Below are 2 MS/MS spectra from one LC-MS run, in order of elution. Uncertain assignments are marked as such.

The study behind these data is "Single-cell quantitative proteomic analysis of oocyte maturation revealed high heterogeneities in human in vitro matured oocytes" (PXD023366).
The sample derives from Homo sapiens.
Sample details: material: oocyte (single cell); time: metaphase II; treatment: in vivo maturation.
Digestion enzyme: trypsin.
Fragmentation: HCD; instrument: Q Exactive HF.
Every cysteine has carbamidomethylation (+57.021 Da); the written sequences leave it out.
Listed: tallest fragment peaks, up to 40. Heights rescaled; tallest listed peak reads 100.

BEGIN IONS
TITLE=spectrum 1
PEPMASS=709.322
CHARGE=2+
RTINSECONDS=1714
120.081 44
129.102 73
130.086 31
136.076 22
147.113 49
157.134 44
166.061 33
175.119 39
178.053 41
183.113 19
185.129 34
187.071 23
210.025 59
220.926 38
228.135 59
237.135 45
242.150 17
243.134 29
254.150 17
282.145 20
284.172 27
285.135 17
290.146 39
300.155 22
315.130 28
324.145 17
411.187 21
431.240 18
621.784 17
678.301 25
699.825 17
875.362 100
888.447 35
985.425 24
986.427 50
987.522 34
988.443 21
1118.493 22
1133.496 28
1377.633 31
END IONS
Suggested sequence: EGLELPEDEEEK via the M+1 peak
Match probability: 85%
Intensity explained: 27% | Order not fixed by the main ion series: E1-G2, P6-E11
Marked peaks: 147.113 -> y1, 875.362 -> y7, 988.443 -> y8, 187.071 -> b2, 300.155 -> b3, 129.102 -> y1-H2O, 130.086 -> y1-NH3, 282.145 -> b3-H2O, 411.187 -> b4-H2O

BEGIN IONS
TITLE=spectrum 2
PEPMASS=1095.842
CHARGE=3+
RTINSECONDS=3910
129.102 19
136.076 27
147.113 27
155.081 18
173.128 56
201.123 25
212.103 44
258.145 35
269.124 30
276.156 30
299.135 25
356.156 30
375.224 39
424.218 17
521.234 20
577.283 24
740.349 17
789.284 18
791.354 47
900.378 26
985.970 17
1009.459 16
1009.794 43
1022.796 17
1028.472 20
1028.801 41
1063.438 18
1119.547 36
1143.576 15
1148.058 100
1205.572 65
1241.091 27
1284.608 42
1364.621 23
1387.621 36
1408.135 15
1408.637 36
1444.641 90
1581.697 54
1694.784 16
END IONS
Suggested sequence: unassigned